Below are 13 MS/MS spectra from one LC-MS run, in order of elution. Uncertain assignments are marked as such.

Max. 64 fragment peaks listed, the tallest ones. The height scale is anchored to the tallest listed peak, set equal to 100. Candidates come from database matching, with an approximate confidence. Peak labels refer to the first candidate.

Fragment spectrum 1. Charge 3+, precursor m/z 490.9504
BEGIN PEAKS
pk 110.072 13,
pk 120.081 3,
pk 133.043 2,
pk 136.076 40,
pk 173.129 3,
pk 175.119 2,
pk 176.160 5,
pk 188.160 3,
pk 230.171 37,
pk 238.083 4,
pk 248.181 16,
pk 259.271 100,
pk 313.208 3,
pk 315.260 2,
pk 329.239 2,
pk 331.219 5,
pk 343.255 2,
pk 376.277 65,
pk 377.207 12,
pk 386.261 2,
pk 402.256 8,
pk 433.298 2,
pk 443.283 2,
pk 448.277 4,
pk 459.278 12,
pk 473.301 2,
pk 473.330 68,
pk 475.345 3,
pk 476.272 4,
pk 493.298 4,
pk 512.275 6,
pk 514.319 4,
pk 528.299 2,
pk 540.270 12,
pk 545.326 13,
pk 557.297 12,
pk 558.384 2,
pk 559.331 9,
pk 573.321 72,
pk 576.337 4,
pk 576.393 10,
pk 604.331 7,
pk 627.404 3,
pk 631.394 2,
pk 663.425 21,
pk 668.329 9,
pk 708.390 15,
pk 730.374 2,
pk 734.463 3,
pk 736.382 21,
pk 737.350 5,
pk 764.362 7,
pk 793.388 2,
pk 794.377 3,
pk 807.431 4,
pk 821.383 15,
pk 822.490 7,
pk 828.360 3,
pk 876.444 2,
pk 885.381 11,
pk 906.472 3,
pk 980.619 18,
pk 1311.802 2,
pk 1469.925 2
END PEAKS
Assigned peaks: 376.277 y1 +K[TMT6plex] | 576.393 y3 +SL | 663.425 y4 +S | 734.463 y5 +A | 331.219 b1 +[TMT6plex]-T | 402.256 b2 +A | 459.278 b3 +G | 573.321 b4 +N | 736.382 b5 +Y | 558.384 y3-H2O | 876.444 b7-H2O | 545.326 a4 | 708.390 a5 | 136.076 imm. Y | 230.171 whole tag
Top hit: [TMT6plex]-TAGNYASSLK[TMT6plex] as its M+1 isotope (prob. 99%)
Intensity explained: 44%
Backbone bonds with an ion: 8 of 9
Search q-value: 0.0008
Organism: Bacillus subtilis
Precursor neutral mass: 1469.829 Da (M+1 peak)

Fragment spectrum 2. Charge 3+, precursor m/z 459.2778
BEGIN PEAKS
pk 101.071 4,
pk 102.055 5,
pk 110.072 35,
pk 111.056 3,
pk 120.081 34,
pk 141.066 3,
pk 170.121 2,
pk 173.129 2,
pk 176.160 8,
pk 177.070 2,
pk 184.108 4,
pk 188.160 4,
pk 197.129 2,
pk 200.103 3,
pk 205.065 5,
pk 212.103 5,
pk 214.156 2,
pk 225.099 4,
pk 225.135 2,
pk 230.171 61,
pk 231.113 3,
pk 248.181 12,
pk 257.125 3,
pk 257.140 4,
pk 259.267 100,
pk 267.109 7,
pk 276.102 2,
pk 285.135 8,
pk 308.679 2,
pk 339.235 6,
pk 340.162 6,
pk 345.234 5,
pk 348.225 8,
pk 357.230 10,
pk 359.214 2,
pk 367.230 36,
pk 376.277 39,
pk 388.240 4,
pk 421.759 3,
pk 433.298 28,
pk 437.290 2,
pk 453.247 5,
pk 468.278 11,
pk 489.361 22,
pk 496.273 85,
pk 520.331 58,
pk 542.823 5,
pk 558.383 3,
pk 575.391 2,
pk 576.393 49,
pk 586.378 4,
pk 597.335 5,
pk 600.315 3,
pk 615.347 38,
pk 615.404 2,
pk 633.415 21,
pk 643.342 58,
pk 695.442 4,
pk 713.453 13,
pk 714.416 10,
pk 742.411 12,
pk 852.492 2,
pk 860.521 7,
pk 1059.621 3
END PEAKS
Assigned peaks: 376.277 y1 +K[TMT6plex] | 433.298 y2 +G | 520.331 y3 +S | 633.415 y4 +L | 367.230 b1 +[TMT6plex]-H | 496.273 b2 +E | 643.342 b3 +F | 742.411 b4 +V | 615.404 y4-H2O | 339.235 a1 | 468.278 a2 | 615.347 a3 | 714.416 a4 | 102.055 imm. E | 110.072 imm. H | 120.081 imm. F | 230.171 whole tag
Top hit: [TMT6plex]-HEFVLSGK[TMT6plex] as its M+1 isotope (prob. 99%)
Intensity explained: 60%
Backbone bonds with an ion: 7 of 7
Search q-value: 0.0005
Organism: Bacillus subtilis
Precursor neutral mass: 1374.812 Da (M+1 peak)

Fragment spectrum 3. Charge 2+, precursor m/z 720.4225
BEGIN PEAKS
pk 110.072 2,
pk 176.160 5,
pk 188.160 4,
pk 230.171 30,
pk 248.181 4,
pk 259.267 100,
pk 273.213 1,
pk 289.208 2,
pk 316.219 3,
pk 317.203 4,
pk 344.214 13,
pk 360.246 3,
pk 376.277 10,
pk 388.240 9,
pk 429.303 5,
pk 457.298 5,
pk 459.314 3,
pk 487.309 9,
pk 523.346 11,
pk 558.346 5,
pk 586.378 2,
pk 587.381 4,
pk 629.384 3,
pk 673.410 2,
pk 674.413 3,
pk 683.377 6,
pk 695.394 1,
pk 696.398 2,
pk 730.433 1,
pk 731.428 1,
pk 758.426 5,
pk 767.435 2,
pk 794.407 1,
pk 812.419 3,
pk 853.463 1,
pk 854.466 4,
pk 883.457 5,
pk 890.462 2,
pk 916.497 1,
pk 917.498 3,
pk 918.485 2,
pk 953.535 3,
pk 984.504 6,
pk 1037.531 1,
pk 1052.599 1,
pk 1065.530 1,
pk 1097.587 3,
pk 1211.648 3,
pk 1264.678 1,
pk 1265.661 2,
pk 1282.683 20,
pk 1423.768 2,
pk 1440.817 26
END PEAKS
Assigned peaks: 376.277 y1 +K[TMT6plex] | 523.346 y2 +F | 695.394 y4 +GD | 853.463 y6 +SA | 317.203 b1 +[TMT6plex]-S | 388.240 b2 +A | 487.309 b3 +V | 586.378 b4 +V | 673.410 b5 +S | 916.497 b8 +AGD | 289.208 a1 | 360.246 a2 | 459.314 a3 | 230.171 whole tag | 587.381 b4 M+1 | 674.413 b5 M+1 | 696.398 y4 M+1 | 854.466 y6 M+1 | 917.498 b8 M+1
Top hit: [TMT6plex]-SAVVSAGDFK[TMT6plex] as its M+1 isotope (prob. 99%)
Intensity explained: 29%
Backbone bonds with an ion: 8 of 9
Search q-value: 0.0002
Organism: Bacillus subtilis
Precursor neutral mass: 1438.830 Da (M+1 peak)

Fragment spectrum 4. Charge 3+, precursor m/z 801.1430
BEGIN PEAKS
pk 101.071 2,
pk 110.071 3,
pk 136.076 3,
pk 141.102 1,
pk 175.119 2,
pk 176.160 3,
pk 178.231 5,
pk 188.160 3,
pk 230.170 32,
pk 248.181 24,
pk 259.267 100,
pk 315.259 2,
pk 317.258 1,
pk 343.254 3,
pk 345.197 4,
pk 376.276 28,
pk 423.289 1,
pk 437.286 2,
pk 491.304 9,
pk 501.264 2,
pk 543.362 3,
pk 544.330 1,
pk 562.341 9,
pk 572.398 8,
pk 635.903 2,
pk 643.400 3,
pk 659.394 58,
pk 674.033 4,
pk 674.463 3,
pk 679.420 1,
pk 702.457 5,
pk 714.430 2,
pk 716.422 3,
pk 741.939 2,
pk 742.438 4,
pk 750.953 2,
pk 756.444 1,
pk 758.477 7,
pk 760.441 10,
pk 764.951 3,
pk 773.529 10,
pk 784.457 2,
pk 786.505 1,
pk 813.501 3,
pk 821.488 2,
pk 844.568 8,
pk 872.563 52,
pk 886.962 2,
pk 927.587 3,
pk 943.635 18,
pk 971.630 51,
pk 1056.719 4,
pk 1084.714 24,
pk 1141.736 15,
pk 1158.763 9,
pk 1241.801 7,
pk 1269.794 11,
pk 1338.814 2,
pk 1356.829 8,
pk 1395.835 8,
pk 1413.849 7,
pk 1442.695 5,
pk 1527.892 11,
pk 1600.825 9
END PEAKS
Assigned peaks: 376.276 y1 +K[TMT6plex] | 491.304 y2 +D | 562.341 y3 +A | 659.394 y4 +P | 760.441 y5 +T | 345.197 b1 +[TMT6plex]-D | 702.457 b2 +K[TMT6plex] | 872.563 b4 +VA | 971.630 b5 +V | 1084.714 b6 +I | 1141.736 b7 +G | 1269.794 b8 +Q | 1356.829 b9 +S | 1413.849 b10 +G | 1527.892 b11 +N | 544.330 y3-H2O | 1338.814 b9-H2O | 1395.835 b10-H2O | 674.463 a2 | 773.529 a3 | 844.568 a4 | 943.635 a5 | 1056.719 a6 | 1241.801 a8 | 101.071 imm. Q | 230.170 whole tag
Top hit: [TMT6plex]-DK[TMT6plex]VAVIGQSGNLTPADK[TMT6plex] as its M+1 isotope (prob. 99%)
Intensity explained: 62%
Backbone bonds with an ion: 15 of 16
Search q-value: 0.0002
Organism: Bacillus subtilis
Precursor neutral mass: 2400.407 Da (M+1 peak)

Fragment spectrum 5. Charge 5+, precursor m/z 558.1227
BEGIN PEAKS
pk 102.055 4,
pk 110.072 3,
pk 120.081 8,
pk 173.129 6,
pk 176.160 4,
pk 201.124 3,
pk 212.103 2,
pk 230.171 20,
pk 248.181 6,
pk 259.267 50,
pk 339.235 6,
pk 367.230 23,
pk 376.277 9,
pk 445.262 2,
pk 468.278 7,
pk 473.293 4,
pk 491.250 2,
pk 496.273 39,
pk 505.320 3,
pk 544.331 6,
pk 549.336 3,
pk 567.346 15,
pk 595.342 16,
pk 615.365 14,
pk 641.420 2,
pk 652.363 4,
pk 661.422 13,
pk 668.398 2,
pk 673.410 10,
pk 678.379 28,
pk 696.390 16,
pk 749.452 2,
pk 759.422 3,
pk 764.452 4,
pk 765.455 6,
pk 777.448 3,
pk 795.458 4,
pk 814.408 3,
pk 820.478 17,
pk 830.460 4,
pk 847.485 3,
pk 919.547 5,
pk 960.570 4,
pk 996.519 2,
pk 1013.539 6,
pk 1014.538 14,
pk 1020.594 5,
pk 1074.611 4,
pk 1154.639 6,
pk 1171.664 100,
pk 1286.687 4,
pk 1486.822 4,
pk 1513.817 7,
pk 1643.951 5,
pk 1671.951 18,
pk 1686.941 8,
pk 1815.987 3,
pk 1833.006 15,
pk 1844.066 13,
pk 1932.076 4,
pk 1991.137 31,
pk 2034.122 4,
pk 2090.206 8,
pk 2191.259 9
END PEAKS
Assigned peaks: 376.277 y1 +K[TMT6plex] | 505.320 y2 +E | 661.422 y3 +R | 847.485 y5 +AD | 960.570 y6 +L | 1074.611 y7 +N | 1171.664 y8 +P | 1286.687 y9 +D | 1643.951 y10 +K[TMT6plex] | 1844.066 y12 +SI | 615.365 y12³⁺ | 1991.137 y13 +F | 2090.206 y14 +V | 2191.259 y15 +T | 367.230 b1 +[TMT6plex]-H | 496.273 b2 +E | 595.342 b3 +V | 696.390 b4 +T | 795.458 b5 +V | 759.422 y4-NH3 | 830.460 y5-NH3 | 1154.639 y8-NH3 | 678.379 b4-H2O | 777.448 b5-H2O | 339.235 a1 | 468.278 a2 | 567.346 a3 | 668.398 a4 | 173.129 internal VT-CO | 201.124 internal VT | 212.103 internal PN | 473.293 internal K[TMT6plex]D | 673.410 internal SIK[TMT6plex]D | 102.055 imm. E | 110.072 imm. H | 120.081 imm. F | 230.171 whole tag
Top hit: [TMT6plex]-HEVTVFSIK[TMT6plex]DPNLADREK[TMT6plex] as its M+1 isotope (prob. 99%)
Intensity explained: 69%
Backbone bonds with an ion: 15 of 17
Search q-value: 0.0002
Organism: Bacillus subtilis
Precursor neutral mass: 2785.577 Da (M+1 peak)

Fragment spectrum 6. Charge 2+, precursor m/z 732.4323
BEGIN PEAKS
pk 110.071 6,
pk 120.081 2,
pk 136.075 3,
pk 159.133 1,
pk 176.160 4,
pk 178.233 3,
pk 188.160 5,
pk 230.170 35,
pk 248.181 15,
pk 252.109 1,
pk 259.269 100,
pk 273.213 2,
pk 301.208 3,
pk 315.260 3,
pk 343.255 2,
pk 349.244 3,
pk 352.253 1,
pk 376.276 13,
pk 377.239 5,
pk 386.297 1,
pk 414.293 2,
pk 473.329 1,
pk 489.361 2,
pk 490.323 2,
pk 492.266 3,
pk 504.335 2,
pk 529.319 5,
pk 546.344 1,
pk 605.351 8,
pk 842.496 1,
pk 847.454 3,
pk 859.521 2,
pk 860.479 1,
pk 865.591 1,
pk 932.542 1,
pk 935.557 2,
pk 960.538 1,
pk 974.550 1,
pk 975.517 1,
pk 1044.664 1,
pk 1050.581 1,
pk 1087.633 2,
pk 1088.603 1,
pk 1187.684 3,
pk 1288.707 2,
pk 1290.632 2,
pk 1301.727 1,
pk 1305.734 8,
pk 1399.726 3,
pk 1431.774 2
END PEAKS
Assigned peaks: 376.276 y1 +K[TMT6plex] | 489.361 y2 +I | 935.557 y6 | 1050.581 y7 +N[Deamidated] | 301.208 b1 +[TMT6plex]-A | 414.293 b2 +I | 529.319 b3 +N[Deamidated] | 975.517 b7 | 1088.603 b8 +I | 273.213 a1 | 386.297 a2 | 120.081 imm. F | 230.170 whole tag
Top hit: [TMT6plex]-AIN[Deamidated]GQFNIK[TMT6plex] (prob. 60%); alternatively something unlisted (prob. 40%)
Precursor neutral mass: 1462.850 Da

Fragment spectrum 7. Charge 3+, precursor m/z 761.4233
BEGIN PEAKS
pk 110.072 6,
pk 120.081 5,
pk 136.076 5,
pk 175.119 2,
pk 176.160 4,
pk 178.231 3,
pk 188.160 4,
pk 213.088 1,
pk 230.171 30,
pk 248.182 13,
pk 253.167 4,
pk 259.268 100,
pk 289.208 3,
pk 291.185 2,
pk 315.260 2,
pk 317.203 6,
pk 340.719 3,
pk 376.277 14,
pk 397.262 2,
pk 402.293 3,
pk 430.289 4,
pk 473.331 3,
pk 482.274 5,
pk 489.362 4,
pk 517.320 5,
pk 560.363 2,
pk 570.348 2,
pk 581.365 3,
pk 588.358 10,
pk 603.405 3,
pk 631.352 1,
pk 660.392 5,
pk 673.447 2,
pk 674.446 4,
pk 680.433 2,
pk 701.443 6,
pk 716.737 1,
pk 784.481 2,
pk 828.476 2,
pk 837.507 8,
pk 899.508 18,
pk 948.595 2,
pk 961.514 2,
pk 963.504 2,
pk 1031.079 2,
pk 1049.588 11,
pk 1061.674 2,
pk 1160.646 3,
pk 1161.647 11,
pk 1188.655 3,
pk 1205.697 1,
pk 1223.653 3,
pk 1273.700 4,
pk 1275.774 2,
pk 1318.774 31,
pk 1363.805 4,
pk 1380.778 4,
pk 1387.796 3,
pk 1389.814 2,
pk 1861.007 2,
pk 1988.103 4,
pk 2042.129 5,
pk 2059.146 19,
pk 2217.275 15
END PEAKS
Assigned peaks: 376.277 y1 +K[TMT6plex] | 489.362 y2 +L | 603.405 y3 +N | 674.446 y4 +A | 837.507 y5 +Y | 1049.588 y7 +PD | 1205.697 y8 +R | 1318.774 y9 +I | 317.203 b1 +[TMT6plex]-S | 430.289 b2 +I | 517.320 b3 +S | 588.358 b4 +A | 701.443 b5 +L | 963.504 b7 +M[Oxidation]D | 1188.655 y8-NH3 | 570.348 b4-H2O | 784.481 b6-CH4SO | 899.508 b7-CH4SO | 1380.778 b11-CH4SO | 289.208 a1 | 402.293 a2 | 560.363 a4 | 673.447 a5 | 482.274 internal DIRP | 136.076 imm. Y | 230.171 whole tag
Top hit: [TMT6plex]-SISALM[Oxidation]DIRPDYANLK[TMT6plex] as its M+1 isotope (prob. 99%)
Intensity explained: 43%
Backbone bonds with an ion: 13 of 15
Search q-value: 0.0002
Organism: Bacillus subtilis
Precursor neutral mass: 2281.248 Da (M+1 peak)

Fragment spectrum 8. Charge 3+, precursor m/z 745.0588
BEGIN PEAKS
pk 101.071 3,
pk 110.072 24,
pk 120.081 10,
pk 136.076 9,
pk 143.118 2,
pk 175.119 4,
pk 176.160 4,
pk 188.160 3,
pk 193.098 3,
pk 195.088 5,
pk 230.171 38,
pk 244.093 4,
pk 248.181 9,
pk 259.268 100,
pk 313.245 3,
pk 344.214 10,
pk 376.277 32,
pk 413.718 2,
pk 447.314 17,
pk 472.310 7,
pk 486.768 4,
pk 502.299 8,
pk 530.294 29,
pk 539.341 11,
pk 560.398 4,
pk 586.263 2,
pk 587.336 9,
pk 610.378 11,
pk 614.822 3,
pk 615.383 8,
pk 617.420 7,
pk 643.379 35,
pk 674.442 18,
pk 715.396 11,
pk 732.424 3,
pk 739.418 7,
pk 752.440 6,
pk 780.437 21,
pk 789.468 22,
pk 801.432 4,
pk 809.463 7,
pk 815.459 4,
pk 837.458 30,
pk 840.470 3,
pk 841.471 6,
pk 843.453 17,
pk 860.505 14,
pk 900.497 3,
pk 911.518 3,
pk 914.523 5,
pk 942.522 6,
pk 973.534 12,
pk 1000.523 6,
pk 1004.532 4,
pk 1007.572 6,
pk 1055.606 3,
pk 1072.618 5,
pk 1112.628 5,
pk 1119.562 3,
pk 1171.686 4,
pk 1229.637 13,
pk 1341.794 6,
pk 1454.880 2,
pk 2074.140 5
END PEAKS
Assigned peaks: 376.277 y1 +K[TMT6plex] | 539.341 y2 +Y | 610.378 y3 +A | 739.418 y4 +E | 840.470 y5 +T | 344.214 b1 +[TMT6plex]-N | 530.294 b2 +W | 643.379 b3 +I | 780.437 b4 +H | 837.458 b5 +G | 1000.523 b6 +Y | 614.822 b8²⁺ +LD | 502.299 a2 | 615.383 a3 | 752.440 a4 | 809.463 a5 | 110.072 imm. H | 136.076 imm. Y | 230.171 whole tag | 841.471 y5 M+1
Top hit: [TMT6plex]-NWIHGYLDYTEAYK[TMT6plex] as its M+2 isotope (prob. 99%)
Intensity explained: 45%
Backbone bonds with an ion: 12 of 13
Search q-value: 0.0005
Organism: Bacillus subtilis
Precursor neutral mass: 2232.155 Da (M+2 peak)

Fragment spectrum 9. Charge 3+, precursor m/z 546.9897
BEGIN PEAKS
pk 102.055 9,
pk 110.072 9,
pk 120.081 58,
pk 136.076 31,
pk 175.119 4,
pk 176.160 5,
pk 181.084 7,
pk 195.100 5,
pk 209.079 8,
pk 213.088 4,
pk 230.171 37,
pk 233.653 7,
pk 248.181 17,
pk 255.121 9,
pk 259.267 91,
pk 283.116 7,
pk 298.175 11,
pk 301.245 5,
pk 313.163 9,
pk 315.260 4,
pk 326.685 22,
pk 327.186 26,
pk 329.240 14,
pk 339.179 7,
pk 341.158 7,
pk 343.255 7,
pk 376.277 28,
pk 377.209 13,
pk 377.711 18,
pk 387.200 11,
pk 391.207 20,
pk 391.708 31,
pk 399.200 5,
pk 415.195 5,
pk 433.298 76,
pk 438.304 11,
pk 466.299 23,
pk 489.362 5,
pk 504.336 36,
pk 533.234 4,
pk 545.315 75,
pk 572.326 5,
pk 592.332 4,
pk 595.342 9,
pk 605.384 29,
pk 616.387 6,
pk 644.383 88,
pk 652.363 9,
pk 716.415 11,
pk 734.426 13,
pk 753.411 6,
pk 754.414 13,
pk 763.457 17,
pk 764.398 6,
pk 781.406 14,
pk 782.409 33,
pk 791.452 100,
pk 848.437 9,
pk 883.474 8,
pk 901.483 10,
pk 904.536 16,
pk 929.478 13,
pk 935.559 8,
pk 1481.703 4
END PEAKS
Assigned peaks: 376.277 y1 +K[TMT6plex] | 433.298 y2 +G | 504.336 y3 +A | 605.384 y4 +T | 734.426 y5 +E | 343.255 b1 +[TMT6plex]-I | 545.315 b3 +SD | 644.383 b4 +V | 791.452 b5 +F | 904.536 b6 +L | 716.415 y5-H2O | 315.260 a1 | 616.387 a4 | 763.457 a5 | 102.055 imm. E | 120.081 imm. F | 230.171 whole tag
Top hit: [TMT6plex]-ISDVFLETAGK[TMT6plex] as its M+1 isotope (prob. 99%)
Intensity explained: 50%
Backbone bonds with an ion: 9 of 10
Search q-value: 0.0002
Organism: Bacillus subtilis
Precursor neutral mass: 1637.947 Da (M+1 peak)

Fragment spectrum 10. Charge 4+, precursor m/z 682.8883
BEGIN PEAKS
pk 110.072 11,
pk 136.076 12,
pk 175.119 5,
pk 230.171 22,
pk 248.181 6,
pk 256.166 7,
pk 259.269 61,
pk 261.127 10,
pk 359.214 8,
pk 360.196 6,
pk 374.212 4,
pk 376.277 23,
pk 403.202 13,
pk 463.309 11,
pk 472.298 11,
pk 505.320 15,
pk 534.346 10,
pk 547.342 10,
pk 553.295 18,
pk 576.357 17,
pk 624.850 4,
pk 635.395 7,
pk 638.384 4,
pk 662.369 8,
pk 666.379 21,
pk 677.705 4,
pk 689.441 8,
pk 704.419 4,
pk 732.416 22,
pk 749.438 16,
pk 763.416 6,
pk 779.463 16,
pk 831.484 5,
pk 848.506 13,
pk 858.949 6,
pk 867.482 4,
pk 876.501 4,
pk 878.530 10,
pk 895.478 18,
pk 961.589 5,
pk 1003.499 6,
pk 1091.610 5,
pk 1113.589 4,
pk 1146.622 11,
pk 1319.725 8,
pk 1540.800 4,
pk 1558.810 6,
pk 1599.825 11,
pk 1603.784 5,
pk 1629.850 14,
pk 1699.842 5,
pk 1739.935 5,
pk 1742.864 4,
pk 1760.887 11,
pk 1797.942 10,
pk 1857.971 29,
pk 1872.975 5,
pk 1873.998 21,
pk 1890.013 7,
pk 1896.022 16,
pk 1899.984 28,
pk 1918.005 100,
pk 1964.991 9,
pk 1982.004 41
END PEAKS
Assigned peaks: 376.277 y1 +K[TMT6plex] | 505.320 y2 +E | 576.357 y3 +A | 689.441 y4 +L | 359.214 b1 +[TMT6plex]-E | 472.298 b2 +L | 732.416 b4 +PY | 895.478 b5 +Y | 1558.810 b11 | 1629.850 b12 +A | 1797.942 b14 +PA | 1540.800 b11-H2O | 704.419 a4 | 867.482 a5 | 110.072 imm. H | 136.076 imm. Y | 230.171 whole tag
Top hit: [TMT6plex]-ELPYYPLTQSHAPAIQLAEK[TMT6plex] as its M+1 isotope (prob. 98%)
Intensity explained: 25%
Backbone bonds with an ion: 11 of 19
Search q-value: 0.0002
Organism: Bacillus subtilis
Precursor neutral mass: 2727.524 Da (M+1 peak)

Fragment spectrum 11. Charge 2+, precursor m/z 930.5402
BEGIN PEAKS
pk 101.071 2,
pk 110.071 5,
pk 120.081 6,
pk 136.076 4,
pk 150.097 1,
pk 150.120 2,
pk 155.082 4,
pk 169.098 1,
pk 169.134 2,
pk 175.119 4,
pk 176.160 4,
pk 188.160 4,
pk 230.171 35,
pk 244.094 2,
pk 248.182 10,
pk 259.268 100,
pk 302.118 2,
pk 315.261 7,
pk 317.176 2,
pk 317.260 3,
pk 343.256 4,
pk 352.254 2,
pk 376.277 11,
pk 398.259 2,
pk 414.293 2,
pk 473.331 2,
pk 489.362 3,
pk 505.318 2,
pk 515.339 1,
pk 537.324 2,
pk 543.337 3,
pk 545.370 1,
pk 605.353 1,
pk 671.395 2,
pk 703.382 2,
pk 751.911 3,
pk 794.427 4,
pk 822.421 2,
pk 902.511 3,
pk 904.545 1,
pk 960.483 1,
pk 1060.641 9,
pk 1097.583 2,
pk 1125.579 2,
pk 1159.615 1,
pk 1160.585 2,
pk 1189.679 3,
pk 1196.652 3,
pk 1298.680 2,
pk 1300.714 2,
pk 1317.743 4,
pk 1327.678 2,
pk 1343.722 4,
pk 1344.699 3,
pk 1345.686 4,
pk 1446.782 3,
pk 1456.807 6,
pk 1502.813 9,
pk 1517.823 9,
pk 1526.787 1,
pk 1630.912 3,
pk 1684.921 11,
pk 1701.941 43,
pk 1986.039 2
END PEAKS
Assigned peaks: 376.277 y1 +K[TMT6plex] | 489.362 y2 +L | 1189.679 y8 | 1317.743 y9 +Q | 1446.782 y10 +E | 1517.823 y11 +A | 343.256 b1 +[TMT6plex]-I | 414.293 b2 +A | 543.337 b3 +E | 671.395 b4 +Q | 822.421 b5 +E[Cation:Na] | 1125.579 b8 +GVF | 1300.714 y9-NH3 | 315.261 a1 | 515.339 a3 | 794.427 a5 | 1097.583 a8 | 101.071 imm. Q | 120.081 imm. F | 230.171 whole tag
Top hit: [TMT6plex]-IAEQEGVFVFLK[TMT6plex], carrying a sodium ion in place of a proton (+21.982 Da) at an undetermined site (prob. 90%)
Organism: Bacillus subtilis
Precursor neutral mass: 1859.066 Da

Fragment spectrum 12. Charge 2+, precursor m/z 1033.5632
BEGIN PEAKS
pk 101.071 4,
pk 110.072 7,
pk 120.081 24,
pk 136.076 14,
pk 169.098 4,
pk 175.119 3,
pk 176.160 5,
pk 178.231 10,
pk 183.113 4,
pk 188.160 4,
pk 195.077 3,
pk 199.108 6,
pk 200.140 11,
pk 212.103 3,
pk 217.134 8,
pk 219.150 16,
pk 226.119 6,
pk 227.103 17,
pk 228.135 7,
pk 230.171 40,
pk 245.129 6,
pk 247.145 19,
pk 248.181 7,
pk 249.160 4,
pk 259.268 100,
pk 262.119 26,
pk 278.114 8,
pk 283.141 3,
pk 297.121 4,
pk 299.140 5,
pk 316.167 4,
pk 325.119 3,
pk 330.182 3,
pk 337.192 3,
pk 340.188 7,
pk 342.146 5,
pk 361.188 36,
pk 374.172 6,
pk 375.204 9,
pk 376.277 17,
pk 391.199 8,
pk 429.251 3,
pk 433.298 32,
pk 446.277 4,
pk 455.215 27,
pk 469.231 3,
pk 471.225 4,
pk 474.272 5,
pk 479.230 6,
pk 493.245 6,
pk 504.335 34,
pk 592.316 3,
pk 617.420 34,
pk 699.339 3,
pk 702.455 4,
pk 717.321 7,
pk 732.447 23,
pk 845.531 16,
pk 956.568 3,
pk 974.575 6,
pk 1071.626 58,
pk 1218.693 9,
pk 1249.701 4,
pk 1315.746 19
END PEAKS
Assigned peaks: 376.277 y1 +K[TMT6plex] | 433.298 y2 +G | 504.335 y3 +A | 617.420 y4 +I | 732.447 y5 +D | 845.531 y6 +I | 974.575 y7 +E | 1071.626 y8 +P | 1218.693 y9 +F | 1315.746 y10 +P | 247.145 b2 +VF | 361.188 b3 +N | 474.272 b4 +L | 956.568 y7-H2O | 219.150 a2 | 446.277 a4 | 199.108 internal PE-CO | 200.140 internal NL-CO | 212.103 internal NP | 217.134 internal PF-CO | 227.103 internal PE | 228.135 internal NL | 245.129 internal PF | 262.119 internal FN | 278.114 internal YN | 340.188 internal PEI | 374.172 internal FPE | 375.204 internal FNL | 391.199 internal NLY | 455.215 internal PEID | 471.225 internal PFPE | 699.339 internal PFPEID | 120.081 imm. F | 136.076 imm. Y | 230.171 whole tag
Top hit: VFNLYNPFPEIDIAGK[TMT6plex] (prob. 99%)
Intensity explained: 71%
Backbone bonds with an ion: 13 of 15
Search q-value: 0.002
Organism: Bacillus subtilis
Precursor neutral mass: 2065.112 Da

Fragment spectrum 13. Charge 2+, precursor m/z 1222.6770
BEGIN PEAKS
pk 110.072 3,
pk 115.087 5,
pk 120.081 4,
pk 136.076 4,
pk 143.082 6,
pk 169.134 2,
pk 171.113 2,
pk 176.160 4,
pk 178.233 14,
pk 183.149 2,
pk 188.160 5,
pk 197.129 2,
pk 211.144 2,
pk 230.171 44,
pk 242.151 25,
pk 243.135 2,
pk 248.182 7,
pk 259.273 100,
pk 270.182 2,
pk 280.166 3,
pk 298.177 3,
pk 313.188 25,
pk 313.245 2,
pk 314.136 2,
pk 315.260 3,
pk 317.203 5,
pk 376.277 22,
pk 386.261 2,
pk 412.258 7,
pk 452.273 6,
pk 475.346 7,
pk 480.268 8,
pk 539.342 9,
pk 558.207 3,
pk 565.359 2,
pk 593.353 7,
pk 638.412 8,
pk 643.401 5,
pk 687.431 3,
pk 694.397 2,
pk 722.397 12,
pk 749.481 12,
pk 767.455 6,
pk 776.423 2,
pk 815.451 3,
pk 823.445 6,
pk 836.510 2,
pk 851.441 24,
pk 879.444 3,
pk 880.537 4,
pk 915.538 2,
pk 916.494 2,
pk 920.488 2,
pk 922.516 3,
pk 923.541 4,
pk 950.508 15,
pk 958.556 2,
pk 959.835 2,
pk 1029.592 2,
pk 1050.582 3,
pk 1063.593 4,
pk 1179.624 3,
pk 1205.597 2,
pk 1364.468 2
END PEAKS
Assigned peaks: 376.277 y1 +K[TMT6plex] | 539.342 y2 +Y | 749.481 y4 +PL | 836.510 y5 +S | 923.541 y6 +S | 317.203 b1 +[TMT6plex]-S | 480.268 b2 +Y | 593.353 b3 +L | 722.397 b4 +E | 851.441 b5 +E | 950.508 b6 +V | 1063.593 b7 +I | 452.273 a2 | 565.359 a3 | 694.397 a4 | 823.445 a5 | 922.516 a6 | 280.166 internal SPL-H2O | 298.177 internal SPL | 136.076 imm. Y | 230.171 whole tag
Top hit: [TMT6plex]-SYLEEVINETLSSPLYK[TMT6plex] as its M+1 isotope (prob. 98%)
Intensity explained: 40%
Backbone bonds with an ion: 12 of 16
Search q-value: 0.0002
Organism: Bacillus subtilis
Precursor neutral mass: 2443.339 Da (M+1 peak)

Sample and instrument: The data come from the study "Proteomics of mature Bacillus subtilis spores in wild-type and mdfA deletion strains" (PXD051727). This one is from Bacillus subtilis PY79. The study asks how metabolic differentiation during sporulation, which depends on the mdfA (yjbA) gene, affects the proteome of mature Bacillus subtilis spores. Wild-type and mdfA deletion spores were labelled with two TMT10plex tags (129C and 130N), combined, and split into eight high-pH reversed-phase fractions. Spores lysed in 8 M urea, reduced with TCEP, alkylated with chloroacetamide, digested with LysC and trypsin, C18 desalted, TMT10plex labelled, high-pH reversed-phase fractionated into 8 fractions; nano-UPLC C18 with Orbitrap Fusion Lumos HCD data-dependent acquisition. Protein digestion was performed with trypsin.